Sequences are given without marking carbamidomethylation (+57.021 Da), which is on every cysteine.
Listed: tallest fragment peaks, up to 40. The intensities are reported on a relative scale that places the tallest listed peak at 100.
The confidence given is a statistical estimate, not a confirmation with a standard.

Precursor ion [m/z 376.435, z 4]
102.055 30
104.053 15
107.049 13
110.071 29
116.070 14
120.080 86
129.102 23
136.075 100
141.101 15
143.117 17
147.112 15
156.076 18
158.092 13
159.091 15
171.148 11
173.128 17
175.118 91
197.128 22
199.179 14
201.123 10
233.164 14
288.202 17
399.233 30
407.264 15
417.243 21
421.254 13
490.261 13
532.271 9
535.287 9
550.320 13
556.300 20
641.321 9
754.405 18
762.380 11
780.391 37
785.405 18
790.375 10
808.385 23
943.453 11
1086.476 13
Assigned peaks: 175.118 y1 +R, 288.202 y2 +I, 417.243 y3 +E, 532.271 y4 +D, 1086.476 b8, 158.092 y1-NH3, 399.233 y3-H2O, 102.055 E immonium, 104.053 M immonium, 110.071 H immonium, 159.091 W immonium
Top candidate: RM(ox)KWHSEDEIR
Posterior probability: 90%
Modifications: oxidation on M2
Formula: C63H99N21O20S
Matched intensity: 32%
Bond coverage: 4 of 10
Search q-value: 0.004
Protein: Nuclear RNA export factor 2 (NXF2, Q9GZY0)
Protein's organism: Homo sapiens

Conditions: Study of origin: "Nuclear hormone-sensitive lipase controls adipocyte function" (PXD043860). The sample was prepared from Homo sapiens. The digest was prepared with trypsin. MS/MS acquired on Q Exactive. Charge deconvolution was applied to those fragments whose charge was readable.